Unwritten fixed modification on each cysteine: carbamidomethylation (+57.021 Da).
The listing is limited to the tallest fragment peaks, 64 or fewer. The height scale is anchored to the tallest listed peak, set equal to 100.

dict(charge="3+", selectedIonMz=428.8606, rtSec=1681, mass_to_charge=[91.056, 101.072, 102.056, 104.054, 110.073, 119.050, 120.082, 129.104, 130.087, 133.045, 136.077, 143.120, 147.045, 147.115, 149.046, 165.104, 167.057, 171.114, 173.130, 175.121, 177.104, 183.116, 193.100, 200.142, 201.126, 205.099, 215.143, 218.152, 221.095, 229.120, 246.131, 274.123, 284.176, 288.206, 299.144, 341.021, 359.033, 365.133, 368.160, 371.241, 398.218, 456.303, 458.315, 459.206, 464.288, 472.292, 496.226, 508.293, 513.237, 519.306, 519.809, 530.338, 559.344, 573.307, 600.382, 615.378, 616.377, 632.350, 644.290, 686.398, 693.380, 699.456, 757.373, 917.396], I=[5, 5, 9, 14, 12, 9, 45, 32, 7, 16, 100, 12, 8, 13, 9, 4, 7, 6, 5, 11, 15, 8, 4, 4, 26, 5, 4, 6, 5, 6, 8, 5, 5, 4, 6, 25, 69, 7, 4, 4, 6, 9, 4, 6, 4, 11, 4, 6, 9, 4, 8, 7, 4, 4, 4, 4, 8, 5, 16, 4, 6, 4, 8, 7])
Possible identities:
1. YGFCIMDNHK (0.99)
PTMs: only the fixed ones
Chemical formula: C56H81N15O16S2
Monoisotopic mass: 1283.5427 Da
Precursor mass error: +13.4 ppm
Cleavages seen: 8 of 9
Source protein: DNA topoisomerase 1 (TOP1, P11387)
Taxon: Homo sapiens
Explained peaks: 104.05 is immonium M | 110.07 is immonium H | 120.08 is immonium F | 129.10 is y1-H2O | 130.09 is y1-NH3 | 133.05 is immonium C(cam) | 136.08 is immonium Y | 147.12 is y1 | 193.10 is a2 | 221.10 is b2 | 284.18 is y2 | 365.13 is int(GFC) | 368.16 is b3 | 398.22 is y3 | 459.21 is y7++ | 496.23 is y4-NH3 | 513.24 is y4 | 644.29 is y5 | 757.37 is y6 | 917.40 is y7

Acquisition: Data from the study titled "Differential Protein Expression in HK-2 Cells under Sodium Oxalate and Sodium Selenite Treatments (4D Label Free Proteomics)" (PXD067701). Sample origin: Homo sapiens. The sample: strain: HK-2; material: cells. Protease used: trypsin. Which instrument and fragmentation? Q Exactive and HCD.